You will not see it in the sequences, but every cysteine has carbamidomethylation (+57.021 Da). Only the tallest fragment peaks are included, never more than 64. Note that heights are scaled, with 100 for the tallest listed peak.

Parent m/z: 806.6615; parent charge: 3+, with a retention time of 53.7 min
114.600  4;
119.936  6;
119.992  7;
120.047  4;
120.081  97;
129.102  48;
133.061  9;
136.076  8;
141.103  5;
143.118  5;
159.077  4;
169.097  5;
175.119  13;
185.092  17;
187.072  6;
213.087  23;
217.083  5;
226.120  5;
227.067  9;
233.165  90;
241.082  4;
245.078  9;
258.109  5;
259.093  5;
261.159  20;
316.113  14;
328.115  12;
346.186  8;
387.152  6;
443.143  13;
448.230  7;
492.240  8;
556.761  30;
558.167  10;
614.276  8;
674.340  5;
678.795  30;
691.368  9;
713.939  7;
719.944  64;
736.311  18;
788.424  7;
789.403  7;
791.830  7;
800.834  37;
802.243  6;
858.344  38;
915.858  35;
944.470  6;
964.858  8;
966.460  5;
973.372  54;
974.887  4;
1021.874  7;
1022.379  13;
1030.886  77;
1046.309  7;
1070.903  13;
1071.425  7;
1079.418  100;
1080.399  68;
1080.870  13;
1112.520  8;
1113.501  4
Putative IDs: {"FLPDDDDEDEDEYESRSWR": "99%"}
Modified residues: none; Formula: C102H140N26O43; Mass error: +2.4 ppm; Cleavages seen: 14 of 18; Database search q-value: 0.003; Taxon: Homo sapiens; Neutral mass: 2416.963 Da
Explained peaks: 120.081 imm(F) | 136.076 imm(Y) | 175.119 y1 | 185.092 internal PD-CO | 213.087 internal PD | 217.083 internal ES | 227.067 internal DE-H2O | 233.165 a2 | 245.078 internal DE | 261.159 b2 | 328.115 internal PDD | 346.186 y5^2 | 443.143 internal PDDD | 448.230 y3 | 492.240 y7^2 | 556.761 y8^2 | 558.167 internal PDDDD | 614.276 y9^2 | 674.340 y5-NH3 | 678.795 y10^2 | 691.368 y5 | 719.944 y17^3 | 736.311 y11^2 | 791.830 y12-H2O^2 | 800.834 y12^2 | 858.344 y13^2 | 915.858 y14^2 | 964.858 y15-NH3^2 | 973.372 y15^2 | 1021.874 y16-H2O^2 | 1022.379 y16-NH3^2 | 1030.886 y16^2 | 1070.903 y17-NH3^2 | 1079.418 y17^2 | 1112.520 y8

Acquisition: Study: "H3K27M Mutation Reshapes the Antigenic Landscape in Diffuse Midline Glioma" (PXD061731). The sample derives from Homo sapiens. Sample details: strain: BT245; material: cells; genotype: H3K27M mutant (parental); health: diffuse midline glioma, H3K27-altered; treatment: untreated; medium: tumour stem medium; extract: HLA class I immunoprecipitation (W6/32). No protease step here; the peptides were measured undigested. MS instrument: Orbitrap Exploris 480 | fragmentation: HCD.